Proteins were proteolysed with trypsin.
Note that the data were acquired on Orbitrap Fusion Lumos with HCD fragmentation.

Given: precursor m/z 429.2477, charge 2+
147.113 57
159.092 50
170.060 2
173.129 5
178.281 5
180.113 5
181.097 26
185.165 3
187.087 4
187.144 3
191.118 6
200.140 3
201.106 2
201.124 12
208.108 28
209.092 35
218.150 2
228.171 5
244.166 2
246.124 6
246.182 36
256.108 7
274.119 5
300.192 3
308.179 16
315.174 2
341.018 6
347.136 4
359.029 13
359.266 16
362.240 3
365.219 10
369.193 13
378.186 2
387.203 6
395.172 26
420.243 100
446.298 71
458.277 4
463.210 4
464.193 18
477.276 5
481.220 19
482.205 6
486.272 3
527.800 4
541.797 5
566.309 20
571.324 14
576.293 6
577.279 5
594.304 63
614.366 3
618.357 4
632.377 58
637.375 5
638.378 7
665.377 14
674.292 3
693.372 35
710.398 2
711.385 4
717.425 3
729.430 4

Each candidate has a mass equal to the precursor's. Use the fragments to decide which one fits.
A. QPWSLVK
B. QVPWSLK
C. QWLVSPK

(A)

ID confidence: 0.99
Identified fragments: 147.113: y1+, 159.092: imm. W, 173.129: int. SL-CO, 201.124: int. SL, 208.108: b2-H2O+, 209.092: b2-NH3+, 228.171: y2-H2O+, 246.124: int. WS-CO, 246.182: y2+, 256.108: int. WS-H2O, 274.119: int. WS, 300.192: int. SLV, 308.179: y5-NH3++, 359.266: y3+, 365.219: y6++, 369.193: int. WSL-H2O, 387.203: int. WSL, 395.172: b3-NH3+, 420.243: p-H2O++, 446.298: y4+, 481.220: b4-H2O+, 482.205: b4-NH3+, 486.272: int. WSLV, 594.304: b5-H2O+, 614.366: y5-H2O+, 632.377: y5+, 693.372: b6-H2O+, 711.385: b6+, 729.430: y6+